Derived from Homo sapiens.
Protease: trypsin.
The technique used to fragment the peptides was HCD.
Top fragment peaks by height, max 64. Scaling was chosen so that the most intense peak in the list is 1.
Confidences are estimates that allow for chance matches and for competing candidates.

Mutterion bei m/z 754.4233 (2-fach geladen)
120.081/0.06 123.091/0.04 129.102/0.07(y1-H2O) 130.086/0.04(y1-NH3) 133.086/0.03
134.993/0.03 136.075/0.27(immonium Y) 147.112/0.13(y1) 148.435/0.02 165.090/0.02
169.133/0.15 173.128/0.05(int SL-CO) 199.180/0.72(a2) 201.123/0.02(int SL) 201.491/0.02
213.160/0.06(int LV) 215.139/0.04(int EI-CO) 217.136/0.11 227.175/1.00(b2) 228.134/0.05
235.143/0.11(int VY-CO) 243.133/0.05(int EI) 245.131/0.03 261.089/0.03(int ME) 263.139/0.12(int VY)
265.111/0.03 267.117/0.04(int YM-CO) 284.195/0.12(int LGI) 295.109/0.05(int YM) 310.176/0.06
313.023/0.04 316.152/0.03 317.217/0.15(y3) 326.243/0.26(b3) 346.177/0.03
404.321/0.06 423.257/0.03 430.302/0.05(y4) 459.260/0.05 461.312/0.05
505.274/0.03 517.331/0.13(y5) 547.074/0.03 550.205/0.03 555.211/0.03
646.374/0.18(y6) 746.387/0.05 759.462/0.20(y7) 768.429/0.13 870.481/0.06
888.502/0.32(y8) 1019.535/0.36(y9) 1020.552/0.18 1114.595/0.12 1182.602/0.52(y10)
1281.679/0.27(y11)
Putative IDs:
1) LLVYMEIESLGIK (99%)
Mods: none; Monoisotopic mass: 1506.8368 Da; Mass error: -3.1 ppm; Species: Homo sapiens; Stretches of unproven order: G11-I12